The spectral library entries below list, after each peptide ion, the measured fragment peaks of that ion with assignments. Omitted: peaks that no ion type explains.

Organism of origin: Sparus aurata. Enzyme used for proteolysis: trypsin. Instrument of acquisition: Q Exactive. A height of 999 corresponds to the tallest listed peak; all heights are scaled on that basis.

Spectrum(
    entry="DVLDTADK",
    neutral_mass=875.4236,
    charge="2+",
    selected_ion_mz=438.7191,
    peak_list=[(187.107, 999, "a2"), (86.097, 578, "immonium L/I"), (72.081, 297, "immonium V"), (215.103, 152, "b2"), (262.139, 134, "y2"), (84.081, 128, "immonium K-NH3"), (147.113, 125, "y1"), (129.102, 108, "y1-H2O"), (434.223, 103, "y4"), (549.251, 83, "y5"), (662.333, 74, "y6"), (333.175, 61, "y3"), (288.119, 57, "int(DTA)"), (88.040, 49, "a1"), (130.086, 44, "y1-NH3"), (74.061, 43, "immonium T")]
)
Probability: 99%

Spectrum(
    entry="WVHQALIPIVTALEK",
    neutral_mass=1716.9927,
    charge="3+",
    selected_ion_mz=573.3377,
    peak_list=[(660.391, 999, "y6"), (870.528, 715, "y8"), (735.391, 648, "b6"), (561.324, 592, "y5"), (773.475, 450, "y7"), (435.767, 323, "y8^2"), (622.308, 318, "b5"), (551.270, 290, "b4"), (159.092, 249, "immonium W"), (147.112, 228, "y1")]
)
Probability: 99%

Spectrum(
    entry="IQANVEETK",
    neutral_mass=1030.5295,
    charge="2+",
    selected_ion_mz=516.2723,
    peak_list=[(86.097, 999, "immonium L/I"), (790.394, 214, "y7"), (242.150, 191, "b2"), (450.725, 122, "y8-H2O^2"), (248.161, 116, "y2"), (225.123, 103, "b2-NH3"), (506.246, 80, "y4"), (377.203, 56, "y3"), (359.192, 55, "y3-H2O"), (719.356, 50, "y6"), (129.102, 49, "y1-H2O"), (186.087, 47, "int(AN)"), (147.113, 45, "y1"), (901.427, 43, "y8-NH3"), (605.314, 42, "y5"), (84.081, 39, "immonium K-NH3"), (488.235, 33, "y4-H2O"), (84.045, 30, "immonium E-H2O"), (72.082, 28, "immonium V"), (313.187, 27, "b3"), (285.156, 26, "int(ANV)"), (214.155, 25, "a2"), (230.150, 23, "y2-H2O"), (130.086, 22, "y1-NH3"), (918.453, 20, "y8"), (101.071, 19, "immonium Q"), (414.197, 18, "int(ANVE)"), (200.103, 17, "int(QA)"), (229.118, 17, "int(VE)"), (74.061, 14, "immonium T"), (358.161, 14, "int(VEE)"), (214.119, 13, "int(NV)"), (102.055, 13, "immonium E"), (259.092, 13, "int(EE)"), (343.161, 12, "int(NVE)"), (186.124, 10, "int(NV-CO)")]
)
Probability: 99%